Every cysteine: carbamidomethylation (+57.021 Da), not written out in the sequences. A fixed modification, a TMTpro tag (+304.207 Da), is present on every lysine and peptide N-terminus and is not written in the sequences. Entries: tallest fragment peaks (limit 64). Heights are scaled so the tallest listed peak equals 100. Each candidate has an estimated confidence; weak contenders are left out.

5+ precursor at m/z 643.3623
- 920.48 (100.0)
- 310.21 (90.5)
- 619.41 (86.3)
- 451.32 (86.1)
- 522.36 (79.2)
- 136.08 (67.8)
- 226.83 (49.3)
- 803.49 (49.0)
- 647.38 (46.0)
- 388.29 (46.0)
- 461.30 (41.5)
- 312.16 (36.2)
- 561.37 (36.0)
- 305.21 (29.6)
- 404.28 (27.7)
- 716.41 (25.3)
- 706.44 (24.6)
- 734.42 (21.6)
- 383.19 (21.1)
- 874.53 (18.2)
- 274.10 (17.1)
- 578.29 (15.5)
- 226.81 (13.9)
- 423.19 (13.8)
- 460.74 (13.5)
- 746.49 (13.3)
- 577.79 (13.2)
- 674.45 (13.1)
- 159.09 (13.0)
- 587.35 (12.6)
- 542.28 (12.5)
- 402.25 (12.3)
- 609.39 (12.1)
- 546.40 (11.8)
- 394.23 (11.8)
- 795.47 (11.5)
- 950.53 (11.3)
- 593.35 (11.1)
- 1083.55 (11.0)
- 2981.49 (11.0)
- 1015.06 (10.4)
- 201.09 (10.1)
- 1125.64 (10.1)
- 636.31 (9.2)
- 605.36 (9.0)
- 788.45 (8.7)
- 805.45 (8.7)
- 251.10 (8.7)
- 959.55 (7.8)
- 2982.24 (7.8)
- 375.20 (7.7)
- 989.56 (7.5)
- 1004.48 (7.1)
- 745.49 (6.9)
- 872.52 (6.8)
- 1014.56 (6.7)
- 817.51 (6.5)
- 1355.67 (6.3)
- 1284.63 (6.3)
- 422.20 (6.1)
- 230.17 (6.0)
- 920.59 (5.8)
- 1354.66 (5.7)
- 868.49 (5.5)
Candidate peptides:
1) VGWSADYAEALKQPVDAPSPAK (confidence 99%)
Mods: only the fixed ones; Molecular formula: C128[13C]21H233N29[15N]6O42; Theoretical neutral mass: 3211.7699 Da; Mass error: +1.6 ppm; Intensity explained: 74%; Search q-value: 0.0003; Stretches of unproven order: A8-A10, L11-K12, P14-V15
Ion assignments:
mz,ion
136.08,Imm-Y
159.09,Imm-W
201.09,int(AE)
274.10,int(SAD)
305.21,cleaved tag
310.21,y_3(2+)
312.16,int(PVD)
383.19,int(PVDA)
402.25,y_5(2+)
404.28,b_1
451.32,y_1
461.30,b_2
522.36,y_2
546.40,int(LK)
561.37,int(KQ)
593.35,y_9(2+)
619.41,y_3
647.38,b_3
674.45,int(LKQ)
706.44,y_4
716.41,b_4-18
734.42,b_4
745.49,int(ALKQ)
803.49,y_5
805.45,b_5
874.53,y_6
920.48,b_6
950.53,b_12(2+)
989.56,y_7
1014.56,b_13(2+)
1015.06,b_13(2+) 13C
1083.55,b_7
1354.66,b_10
1355.67,b_10 13C

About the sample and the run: The peptides come from proteins digested with trypsin. The mass spectrometer used for acquisition was Orbitrap Fusion Lumos.